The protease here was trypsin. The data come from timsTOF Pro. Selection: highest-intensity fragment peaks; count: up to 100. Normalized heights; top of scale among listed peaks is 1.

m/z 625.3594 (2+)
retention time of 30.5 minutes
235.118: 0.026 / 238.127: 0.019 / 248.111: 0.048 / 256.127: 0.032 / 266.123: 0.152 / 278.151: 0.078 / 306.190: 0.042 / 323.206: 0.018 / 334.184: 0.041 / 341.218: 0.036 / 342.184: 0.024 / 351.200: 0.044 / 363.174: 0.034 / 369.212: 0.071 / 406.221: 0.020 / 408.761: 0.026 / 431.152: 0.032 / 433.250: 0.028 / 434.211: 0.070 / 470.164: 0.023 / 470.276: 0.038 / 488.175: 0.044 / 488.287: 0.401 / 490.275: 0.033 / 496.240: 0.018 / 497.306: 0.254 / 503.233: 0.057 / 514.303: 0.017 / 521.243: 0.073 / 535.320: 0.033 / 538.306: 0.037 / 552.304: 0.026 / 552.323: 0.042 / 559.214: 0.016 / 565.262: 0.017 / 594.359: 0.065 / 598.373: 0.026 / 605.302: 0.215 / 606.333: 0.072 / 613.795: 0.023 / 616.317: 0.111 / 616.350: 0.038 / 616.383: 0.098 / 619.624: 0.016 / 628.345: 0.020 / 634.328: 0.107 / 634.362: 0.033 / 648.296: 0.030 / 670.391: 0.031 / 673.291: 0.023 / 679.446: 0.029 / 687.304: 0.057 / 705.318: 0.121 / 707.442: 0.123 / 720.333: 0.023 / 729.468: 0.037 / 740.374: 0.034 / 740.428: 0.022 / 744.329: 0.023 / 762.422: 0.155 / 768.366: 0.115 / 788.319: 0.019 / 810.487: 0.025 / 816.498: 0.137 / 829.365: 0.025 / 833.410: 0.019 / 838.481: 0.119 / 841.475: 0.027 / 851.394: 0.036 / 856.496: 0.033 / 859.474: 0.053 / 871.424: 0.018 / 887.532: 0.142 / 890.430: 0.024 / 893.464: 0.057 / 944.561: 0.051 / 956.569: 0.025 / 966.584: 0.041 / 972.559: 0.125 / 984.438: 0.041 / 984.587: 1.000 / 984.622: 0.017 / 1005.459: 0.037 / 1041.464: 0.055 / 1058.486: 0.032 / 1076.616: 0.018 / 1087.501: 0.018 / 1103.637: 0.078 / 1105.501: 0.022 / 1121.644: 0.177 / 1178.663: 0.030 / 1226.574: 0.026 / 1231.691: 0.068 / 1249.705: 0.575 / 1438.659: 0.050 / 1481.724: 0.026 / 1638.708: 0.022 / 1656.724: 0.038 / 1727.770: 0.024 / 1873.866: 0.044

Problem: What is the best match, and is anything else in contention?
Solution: AGHPAKLSKQGR
P(correct): 98%
Next best: none found

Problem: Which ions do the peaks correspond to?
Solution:
* 488.29 = y4
* 816.50 = y7
* 887.53 = y8
* 984.59 = y9
* 1121.64 = y10
* 1178.66 = y11
* 266.12 = b3
* 363.17 = b4
* 434.21 = b5
* 762.42 = b8
* 538.31 = b11^2
* 342.18 = y3-18
* 470.28 = y4-18
* 670.39 = y6-18
* 966.58 = y9-18
* 1103.64 = y10-18
* 552.32 = y10-18^2
* 248.11 = b3-18
* 238.13 = a3
* 616.35 = prec-18^2
* 1249.71 = prec
* 497.31 = internal PAKLS

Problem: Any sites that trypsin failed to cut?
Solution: The peptide has 2, after K6 and K9.

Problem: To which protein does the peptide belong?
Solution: SH3 domain-containing protein (GSONMT00040876001, A0A060XP82, Oncorhynchus mykiss), residues 1389 to 1400.

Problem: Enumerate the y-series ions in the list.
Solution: y4, y7, y8, y9, y10 and y11.

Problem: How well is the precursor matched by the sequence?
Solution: The calculated m/z is 625.3598, so the error is -0.7 ppm.